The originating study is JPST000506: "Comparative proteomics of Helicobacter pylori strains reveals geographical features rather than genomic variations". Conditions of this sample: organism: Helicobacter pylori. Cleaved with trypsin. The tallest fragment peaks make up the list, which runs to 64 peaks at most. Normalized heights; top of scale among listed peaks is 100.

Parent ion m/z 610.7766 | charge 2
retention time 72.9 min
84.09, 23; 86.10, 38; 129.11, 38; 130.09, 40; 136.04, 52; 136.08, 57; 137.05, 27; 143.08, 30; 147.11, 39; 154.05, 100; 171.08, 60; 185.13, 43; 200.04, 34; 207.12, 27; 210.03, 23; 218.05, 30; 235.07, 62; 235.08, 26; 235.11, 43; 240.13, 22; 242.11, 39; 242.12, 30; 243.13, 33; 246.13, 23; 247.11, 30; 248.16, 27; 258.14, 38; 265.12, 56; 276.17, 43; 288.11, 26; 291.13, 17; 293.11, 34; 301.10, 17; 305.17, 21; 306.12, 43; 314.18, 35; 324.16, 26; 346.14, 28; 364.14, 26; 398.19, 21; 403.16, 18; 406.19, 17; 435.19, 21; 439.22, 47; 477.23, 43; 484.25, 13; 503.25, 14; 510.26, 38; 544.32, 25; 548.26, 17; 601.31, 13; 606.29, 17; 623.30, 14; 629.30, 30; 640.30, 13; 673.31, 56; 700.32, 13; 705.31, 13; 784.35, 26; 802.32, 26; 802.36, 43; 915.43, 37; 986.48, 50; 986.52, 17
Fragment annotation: y1 +K = 147.11 | y3 +YE = 439.22 | y4 +A = 510.26 | y5 +Y = 673.31 | y6 +E = 802.36 | y8 +AL = 986.48 | b2 +SM(ox) = 235.07 | y6-H2O = 784.35 | imm(Y) = 136.08
Candidates, best first:
  SM(ox)ALEYAYEK: 0.99
Matched intensity: 20%
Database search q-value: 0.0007
From protein: Protein GrpE (grpE, P55970)
Protein positions: 76-85
Species: Helicobacter pylori
Order not fixed by the main ion series: S1-M2, A3-L4, Y8-E9